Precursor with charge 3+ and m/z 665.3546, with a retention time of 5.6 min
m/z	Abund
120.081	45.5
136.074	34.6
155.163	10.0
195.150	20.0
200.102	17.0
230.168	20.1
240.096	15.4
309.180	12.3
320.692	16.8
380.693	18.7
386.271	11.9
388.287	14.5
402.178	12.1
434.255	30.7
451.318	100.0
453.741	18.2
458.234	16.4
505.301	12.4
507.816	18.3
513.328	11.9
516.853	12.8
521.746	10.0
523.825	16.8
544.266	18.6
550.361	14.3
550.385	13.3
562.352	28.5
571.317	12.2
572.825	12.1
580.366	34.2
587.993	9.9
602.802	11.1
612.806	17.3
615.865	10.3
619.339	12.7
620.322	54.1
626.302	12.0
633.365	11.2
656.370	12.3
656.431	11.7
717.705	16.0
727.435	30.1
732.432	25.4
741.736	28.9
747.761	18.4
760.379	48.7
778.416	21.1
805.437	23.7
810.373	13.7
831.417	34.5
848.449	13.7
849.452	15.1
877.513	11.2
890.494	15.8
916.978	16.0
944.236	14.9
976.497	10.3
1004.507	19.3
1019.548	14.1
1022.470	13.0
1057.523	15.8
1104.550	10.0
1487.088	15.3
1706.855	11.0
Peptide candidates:
1. (+304.21)-EADR(+0.98)AQQYFEK(+304.21), probability 0.90
Calculated mass: 1993.0402 Da | Precursor error: +0.9 ppm | Share of listed intensity explained: 45% | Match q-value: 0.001 | Protein: Formin-binding protein 1 (FNBP1, Q96RU3) | Residues whose order the peaks leave open: R4-A5
Assigned peaks:
451.318,y(1)
580.366,y(2)
727.435,y(3)
890.494,y(4)
434.255,b(1)
505.301,b(2)
620.322,b(3)
848.449,b(5)
976.497,b(6)
1104.550,b(7)
562.352,y(2)-18
760.379,b(4)-17
380.693,b(4)-17^2
831.417,b(5)-17
544.266,b(7)-17^2
200.102,internal AQ
120.081,Imm-F
136.074,Imm-Y

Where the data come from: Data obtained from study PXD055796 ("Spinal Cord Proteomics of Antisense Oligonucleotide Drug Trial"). Sample from Homo sapiens. Experimental condition: run type: fraction series; material: spinal cord tissue; extract: high-pH reversed-phase peptide fraction; fraction: 56. Proteolysis was carried out with trypsin. Which instrument and fragmentation? Orbitrap Astral and HCD.